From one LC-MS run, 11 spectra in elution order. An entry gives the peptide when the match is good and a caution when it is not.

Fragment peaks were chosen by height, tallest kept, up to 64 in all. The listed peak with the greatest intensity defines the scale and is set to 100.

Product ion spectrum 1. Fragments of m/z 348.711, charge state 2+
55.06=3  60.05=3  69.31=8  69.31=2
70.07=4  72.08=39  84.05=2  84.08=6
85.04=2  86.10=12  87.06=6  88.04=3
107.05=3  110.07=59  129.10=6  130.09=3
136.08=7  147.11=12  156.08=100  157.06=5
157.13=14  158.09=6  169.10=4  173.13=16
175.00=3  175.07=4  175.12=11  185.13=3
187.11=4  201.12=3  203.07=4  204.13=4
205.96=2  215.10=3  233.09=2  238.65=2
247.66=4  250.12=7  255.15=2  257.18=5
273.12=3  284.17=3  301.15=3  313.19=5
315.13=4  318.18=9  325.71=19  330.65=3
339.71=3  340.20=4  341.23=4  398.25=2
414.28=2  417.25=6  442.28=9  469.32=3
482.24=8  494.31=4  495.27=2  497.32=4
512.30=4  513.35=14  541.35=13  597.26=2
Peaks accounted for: nothing assigned
Sequence: unknown

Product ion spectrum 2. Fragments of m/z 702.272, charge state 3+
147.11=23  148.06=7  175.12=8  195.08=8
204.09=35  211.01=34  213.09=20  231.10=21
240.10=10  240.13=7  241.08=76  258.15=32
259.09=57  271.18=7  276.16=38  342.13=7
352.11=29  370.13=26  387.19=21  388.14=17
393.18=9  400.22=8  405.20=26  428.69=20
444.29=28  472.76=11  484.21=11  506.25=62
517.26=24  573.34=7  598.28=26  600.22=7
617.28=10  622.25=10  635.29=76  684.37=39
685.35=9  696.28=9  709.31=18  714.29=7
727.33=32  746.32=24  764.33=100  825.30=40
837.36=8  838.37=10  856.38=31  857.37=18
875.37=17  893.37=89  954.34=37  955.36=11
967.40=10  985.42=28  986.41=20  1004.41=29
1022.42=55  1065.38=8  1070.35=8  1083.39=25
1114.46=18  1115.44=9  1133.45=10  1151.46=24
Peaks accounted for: nothing assigned
Sequence: unidentified

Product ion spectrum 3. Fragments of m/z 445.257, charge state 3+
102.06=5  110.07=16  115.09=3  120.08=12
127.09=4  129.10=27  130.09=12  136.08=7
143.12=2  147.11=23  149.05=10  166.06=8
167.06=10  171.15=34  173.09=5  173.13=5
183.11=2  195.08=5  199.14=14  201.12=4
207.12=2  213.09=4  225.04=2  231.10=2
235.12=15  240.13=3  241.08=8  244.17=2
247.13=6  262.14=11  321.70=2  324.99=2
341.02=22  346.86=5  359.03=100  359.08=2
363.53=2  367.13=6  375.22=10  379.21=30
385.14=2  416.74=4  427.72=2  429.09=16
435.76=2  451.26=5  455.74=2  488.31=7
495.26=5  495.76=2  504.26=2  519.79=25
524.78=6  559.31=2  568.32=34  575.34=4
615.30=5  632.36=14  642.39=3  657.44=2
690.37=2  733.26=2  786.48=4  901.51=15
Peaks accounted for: {"102.06": "imm. E", "110.07": "imm. H", "129.10": "y1-H2O", "130.09": "y1-NH3", "147.11": "y1", "171.15": "a2", "199.14": "b2", "201.12": "y2-NH3", "346.86": "y9+++", "379.21": "y10+++", "451.26": "y8++", "519.79": "y9++", "559.31": "y10-H2O++", "568.32": "y10++", "657.44": "y6", "786.48": "y7", "901.51": "y8"}
Sequence: VVPHDEIVRAAK [highly likely]
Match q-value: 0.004
Stretches of unproven order: I7-A11

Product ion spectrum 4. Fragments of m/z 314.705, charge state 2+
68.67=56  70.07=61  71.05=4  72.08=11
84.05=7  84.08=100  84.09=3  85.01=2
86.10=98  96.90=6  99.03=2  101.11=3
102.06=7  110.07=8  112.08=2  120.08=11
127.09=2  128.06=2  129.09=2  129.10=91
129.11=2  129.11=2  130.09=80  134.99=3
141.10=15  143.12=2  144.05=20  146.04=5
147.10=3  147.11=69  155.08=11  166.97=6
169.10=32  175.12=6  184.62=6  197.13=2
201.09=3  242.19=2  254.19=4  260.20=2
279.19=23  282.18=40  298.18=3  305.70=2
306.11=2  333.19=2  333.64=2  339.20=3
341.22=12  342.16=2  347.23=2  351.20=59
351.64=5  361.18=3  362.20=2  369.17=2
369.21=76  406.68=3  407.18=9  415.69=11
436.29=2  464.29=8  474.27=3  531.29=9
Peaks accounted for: nothing assigned
Sequence: unassigned

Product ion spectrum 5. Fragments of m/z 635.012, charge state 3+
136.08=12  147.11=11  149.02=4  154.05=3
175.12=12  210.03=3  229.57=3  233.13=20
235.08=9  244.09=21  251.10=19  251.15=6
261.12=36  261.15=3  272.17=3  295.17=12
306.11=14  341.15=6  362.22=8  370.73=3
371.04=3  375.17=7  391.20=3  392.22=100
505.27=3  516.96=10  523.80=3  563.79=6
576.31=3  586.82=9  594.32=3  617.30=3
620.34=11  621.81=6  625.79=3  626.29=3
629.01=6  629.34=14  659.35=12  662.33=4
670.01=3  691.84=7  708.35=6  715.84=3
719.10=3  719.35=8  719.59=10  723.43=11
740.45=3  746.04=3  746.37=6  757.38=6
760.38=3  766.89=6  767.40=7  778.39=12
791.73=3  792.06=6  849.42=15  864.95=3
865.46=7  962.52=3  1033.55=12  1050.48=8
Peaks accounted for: {"136.08": "imm. Y", "175.12": "y1", "362.22": "y6-NH3++", "370.73": "y6++", "621.81": "b11-H2O++", "629.01": "precursor-H2O+++", "629.34": "precursor-NH3+++", "723.43": "y6-NH3", "740.45": "y6", "766.89": "y13++", "767.40": "y13++ isotope", "864.95": "b15++", "1050.48": "b9"}
Sequence: LTRDETNYGIPQRALR [about even]

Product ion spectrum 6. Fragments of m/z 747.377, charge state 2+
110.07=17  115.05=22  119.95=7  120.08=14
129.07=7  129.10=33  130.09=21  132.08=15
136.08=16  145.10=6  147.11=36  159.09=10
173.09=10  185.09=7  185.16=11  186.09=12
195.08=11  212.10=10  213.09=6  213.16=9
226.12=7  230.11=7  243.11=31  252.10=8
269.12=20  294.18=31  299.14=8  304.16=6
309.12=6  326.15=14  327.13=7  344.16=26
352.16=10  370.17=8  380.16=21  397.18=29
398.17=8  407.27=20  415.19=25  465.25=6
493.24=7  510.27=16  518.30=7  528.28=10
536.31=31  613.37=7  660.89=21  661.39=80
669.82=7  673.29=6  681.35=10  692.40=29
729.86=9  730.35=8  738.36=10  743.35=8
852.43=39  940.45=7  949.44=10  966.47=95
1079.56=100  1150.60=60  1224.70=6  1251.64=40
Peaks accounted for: nothing assigned
Sequence: not identified

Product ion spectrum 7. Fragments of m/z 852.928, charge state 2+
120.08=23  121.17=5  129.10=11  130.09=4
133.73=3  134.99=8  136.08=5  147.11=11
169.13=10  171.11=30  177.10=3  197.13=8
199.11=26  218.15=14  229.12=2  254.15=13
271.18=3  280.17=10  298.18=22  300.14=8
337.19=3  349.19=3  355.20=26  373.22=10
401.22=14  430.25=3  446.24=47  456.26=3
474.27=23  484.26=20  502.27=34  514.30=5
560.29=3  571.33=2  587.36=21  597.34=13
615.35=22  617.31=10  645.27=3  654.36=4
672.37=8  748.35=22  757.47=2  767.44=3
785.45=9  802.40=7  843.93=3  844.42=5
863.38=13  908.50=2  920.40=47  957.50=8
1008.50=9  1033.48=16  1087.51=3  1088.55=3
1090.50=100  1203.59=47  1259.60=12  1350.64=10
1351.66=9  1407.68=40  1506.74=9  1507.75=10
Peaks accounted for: {"120.08": "imm. F", "337.19": "b4-H2O", "355.20": "b4", "474.27": "a5", "484.26": "b5-H2O", "502.27": "b5", "587.36": "a6", "597.34": "b6-H2O", "615.35": "b6", "843.93": "precursor-H2O++", "844.42": "precursor-NH3++", "1090.50": "y9", "1203.59": "y10", "1350.64": "y11"}
Sequence: SVPAFIDISEEDQVR [less likely]

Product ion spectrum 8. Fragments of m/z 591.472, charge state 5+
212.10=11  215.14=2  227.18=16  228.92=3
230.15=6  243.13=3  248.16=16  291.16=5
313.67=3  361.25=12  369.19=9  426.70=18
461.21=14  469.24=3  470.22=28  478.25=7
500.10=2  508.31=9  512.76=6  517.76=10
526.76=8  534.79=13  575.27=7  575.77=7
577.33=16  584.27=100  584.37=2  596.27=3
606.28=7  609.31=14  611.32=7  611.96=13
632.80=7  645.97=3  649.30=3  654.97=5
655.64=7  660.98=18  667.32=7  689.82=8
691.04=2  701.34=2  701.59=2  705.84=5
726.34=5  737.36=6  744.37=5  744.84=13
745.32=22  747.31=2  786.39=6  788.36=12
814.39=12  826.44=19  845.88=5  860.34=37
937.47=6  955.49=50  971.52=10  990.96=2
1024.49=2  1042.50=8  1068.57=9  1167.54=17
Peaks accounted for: nothing assigned
Sequence: unknown

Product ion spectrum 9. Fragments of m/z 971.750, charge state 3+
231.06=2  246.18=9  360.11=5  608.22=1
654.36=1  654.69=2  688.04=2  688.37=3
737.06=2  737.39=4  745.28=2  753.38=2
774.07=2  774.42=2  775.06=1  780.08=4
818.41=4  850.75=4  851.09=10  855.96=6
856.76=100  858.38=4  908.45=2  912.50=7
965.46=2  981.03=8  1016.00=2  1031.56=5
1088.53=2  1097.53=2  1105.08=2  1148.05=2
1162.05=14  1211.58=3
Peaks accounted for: nothing assigned
Sequence: none found

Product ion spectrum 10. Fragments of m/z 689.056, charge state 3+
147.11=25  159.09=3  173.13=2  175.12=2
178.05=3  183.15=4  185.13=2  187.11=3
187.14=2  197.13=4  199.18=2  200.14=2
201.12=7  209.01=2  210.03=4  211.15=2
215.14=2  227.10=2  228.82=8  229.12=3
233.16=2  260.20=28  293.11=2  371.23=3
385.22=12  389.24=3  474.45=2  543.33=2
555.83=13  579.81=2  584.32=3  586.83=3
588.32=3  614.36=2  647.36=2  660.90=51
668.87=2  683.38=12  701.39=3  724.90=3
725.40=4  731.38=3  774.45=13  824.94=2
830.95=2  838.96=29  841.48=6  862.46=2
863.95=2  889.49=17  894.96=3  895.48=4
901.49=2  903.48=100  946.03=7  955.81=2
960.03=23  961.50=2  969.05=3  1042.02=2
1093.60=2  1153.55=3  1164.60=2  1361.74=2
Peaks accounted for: {"147.11": "y1", "185.13": "AL internal", "187.14": "LT-CO internal", "197.13": "LT-H2O internal", "201.12": "ID-CO internal", "215.14": "LT internal", "229.12": "ID internal", "260.20": "y2", "371.23": "y3-H2O", "385.22": "b3", "389.24": "y3", "584.32": "b5", "586.83": "b10++", "683.38": "precursor-NH3+++", "724.90": "b12++", "725.40": "b12++ isotope", "731.38": "b6", "774.45": "b13++", "838.96": "b14++", "889.49": "y15-H2O++", "894.96": "b15-NH3++", "903.48": "b15++", "946.03": "y16-H2O++", "960.03": "b16++"}
Sequence: RIDQAFALTRYLVEEIK [highly likely]
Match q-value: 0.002
Stretches of unproven order: R1-D3, Q4-A5, A7-R10, Y11-L12

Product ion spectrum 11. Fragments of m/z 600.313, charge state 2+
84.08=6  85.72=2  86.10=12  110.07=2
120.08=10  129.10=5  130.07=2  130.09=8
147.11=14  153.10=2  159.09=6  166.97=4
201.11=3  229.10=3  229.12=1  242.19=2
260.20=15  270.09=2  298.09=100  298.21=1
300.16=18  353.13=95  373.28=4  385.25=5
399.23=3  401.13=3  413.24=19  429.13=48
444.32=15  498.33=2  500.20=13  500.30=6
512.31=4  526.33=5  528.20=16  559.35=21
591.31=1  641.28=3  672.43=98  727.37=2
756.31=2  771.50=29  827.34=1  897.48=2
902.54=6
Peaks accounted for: nothing assigned
Sequence: no reliable match

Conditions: organism=Mus musculus. Sample conditions: material: primary hepatocytes; genotype: liver-specific Cluh knockout. The protease here was trypsin. MS/MS on Q Exactive, fragmentation by HCD.